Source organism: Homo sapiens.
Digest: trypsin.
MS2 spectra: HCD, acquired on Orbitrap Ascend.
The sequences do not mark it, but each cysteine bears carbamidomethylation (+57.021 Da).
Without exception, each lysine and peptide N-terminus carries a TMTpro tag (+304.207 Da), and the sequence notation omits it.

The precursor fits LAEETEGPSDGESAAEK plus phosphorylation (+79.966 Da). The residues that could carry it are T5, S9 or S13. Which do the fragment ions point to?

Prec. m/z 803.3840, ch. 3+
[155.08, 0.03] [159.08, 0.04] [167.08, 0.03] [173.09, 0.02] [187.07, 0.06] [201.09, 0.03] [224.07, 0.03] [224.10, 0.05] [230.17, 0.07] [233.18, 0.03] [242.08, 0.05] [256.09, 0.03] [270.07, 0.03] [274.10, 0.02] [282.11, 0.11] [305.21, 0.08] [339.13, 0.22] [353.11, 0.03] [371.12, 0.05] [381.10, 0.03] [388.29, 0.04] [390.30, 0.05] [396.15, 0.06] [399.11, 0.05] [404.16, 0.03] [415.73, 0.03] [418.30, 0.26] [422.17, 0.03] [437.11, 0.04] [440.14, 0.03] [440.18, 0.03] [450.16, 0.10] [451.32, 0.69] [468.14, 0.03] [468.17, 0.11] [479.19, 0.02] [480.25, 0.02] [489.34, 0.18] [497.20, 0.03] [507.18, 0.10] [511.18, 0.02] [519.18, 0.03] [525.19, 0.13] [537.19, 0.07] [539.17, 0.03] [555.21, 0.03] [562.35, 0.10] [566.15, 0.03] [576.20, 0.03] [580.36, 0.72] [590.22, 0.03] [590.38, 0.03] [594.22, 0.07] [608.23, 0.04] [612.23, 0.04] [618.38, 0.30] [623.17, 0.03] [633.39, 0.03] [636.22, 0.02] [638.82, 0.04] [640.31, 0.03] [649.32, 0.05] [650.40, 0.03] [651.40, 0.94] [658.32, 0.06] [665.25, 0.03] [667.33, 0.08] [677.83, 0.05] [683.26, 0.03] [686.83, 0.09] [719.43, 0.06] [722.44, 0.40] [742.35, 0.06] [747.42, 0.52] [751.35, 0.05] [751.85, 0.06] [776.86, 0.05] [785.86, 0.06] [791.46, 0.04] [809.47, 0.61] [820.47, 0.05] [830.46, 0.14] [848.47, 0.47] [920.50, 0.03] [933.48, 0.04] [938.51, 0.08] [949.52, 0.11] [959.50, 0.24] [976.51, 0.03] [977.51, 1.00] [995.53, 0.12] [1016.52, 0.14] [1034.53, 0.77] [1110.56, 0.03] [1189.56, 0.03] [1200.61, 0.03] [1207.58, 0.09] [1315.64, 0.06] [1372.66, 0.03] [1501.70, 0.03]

The site is S9, that is, LAEETEGPS(+79.97)DGESAAEK. Supporting ion data: b5+ at 848.47 and b7+ at 1034.53. Fit: S9, not T5. Checked against y5+ at 809.47, y6+ at 938.51 and y7+ at 995.53: S9 fits, no fit for S13.

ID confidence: secure
What each peak is:
451.32: y1+ +K
580.36: y2+ +E
651.40: y3+ +A
722.44: y4+ +A
809.47: y5+ +S
938.51: y6+ +E
995.53: y7+ +G
1110.56: y8+ +D
418.30: b1+ +L
489.34: b2+ +A
618.38: b3+ +E
747.42: b4+ +E
848.47: b5+ +T
977.51: b6+ +E
1034.53: b7+ +G
562.35: y2-H2O+
633.39: y3-H2O+
791.46: y5-H2O+
920.50: y6-H2O+
638.82: y10-H3PO4++
667.33: y11-H3PO4++
830.46: b5-H2O+
959.50: b6-H2O+
1016.52: b7-H2O+
1200.61: b9-H3PO4+
1315.64: b10-H3PO4+
1372.66: b11-H3PO4+
1501.70: b12-H3PO4+
390.30: a1+
590.38: a3+
719.43: a4+
820.47: a5+
949.52: a6+
155.08: internal GP
159.08: internal SA
173.09: internal AE-CO
187.07: internal EG
201.09: internal AE
256.09: internal GES-H2O
274.10: internal GES
437.11: internal GPS(+79.97)D
566.15: internal PS(+79.97)DGE
305.21: cleaved tag